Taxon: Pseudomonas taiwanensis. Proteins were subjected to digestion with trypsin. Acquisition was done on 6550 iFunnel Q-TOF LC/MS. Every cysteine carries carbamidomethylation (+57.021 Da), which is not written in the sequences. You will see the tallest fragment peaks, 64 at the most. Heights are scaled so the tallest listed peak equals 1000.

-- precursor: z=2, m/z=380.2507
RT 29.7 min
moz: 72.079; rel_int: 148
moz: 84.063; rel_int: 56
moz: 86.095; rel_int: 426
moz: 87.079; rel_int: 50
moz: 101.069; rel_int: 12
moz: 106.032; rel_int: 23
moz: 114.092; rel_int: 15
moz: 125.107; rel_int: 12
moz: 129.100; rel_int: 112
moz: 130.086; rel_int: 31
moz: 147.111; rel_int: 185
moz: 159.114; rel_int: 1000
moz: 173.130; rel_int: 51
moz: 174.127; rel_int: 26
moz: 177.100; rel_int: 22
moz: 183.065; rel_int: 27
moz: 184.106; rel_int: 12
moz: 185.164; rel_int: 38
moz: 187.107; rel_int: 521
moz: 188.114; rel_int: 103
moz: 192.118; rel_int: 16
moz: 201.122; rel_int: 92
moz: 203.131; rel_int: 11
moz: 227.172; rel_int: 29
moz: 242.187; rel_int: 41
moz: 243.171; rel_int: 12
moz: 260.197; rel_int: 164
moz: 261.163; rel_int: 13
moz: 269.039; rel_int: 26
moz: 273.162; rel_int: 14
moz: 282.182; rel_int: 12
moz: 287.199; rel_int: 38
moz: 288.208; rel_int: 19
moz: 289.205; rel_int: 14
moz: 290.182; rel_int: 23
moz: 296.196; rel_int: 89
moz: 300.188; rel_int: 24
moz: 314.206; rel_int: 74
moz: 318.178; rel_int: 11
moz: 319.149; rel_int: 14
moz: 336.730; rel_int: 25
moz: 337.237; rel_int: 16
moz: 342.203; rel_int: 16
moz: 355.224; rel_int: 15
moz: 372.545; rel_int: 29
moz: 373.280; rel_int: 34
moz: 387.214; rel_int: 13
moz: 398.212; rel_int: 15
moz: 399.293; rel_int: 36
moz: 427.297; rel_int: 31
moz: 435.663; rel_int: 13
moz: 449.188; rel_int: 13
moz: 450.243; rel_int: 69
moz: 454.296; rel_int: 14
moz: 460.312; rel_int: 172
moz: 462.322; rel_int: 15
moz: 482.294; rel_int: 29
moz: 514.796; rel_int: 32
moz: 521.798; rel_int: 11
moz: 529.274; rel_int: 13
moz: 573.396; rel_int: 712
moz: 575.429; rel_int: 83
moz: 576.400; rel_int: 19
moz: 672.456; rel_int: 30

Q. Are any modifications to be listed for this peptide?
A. Modifications to report: none.

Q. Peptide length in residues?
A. 7 residues in total.

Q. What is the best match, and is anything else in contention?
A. SVISILK
Match confidence: 99%
Could also be: n/a

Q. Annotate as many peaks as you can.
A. 147.111 = y1 | 260.197 = y2 | 373.280 = y3 | 460.312 = y4 | 573.396 = y5 | 287.199 = y5++ | 672.456 = y6 | 336.730 = y6++ | 187.107 = b2 | 300.188 = b3 | 387.214 = b4 | 129.100 = y1-H2O | 130.086 = y1-NH3 | 243.171 = y2-NH3 | 282.182 = b3-H2O | 482.294 = b5-H2O | 159.114 = a2 | 201.122 = internal-IS | 227.172 = internal-IL | 296.196 = internal-ISI-H2O | 314.206 = internal-ISI | 72.079 = imm. V | 86.095 = imm. L/I

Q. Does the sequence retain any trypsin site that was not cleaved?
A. Missed sites: 0.

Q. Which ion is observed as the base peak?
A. At m/z 159.114 the ion is a2, which denotes the first 2 residues (SV), charge 1+, minus CO.

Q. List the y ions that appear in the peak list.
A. y1, y2, y3, y4, y5 and y6.

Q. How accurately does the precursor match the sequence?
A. From the calculated m/z, 380.2524, an error of -4.4 ppm follows.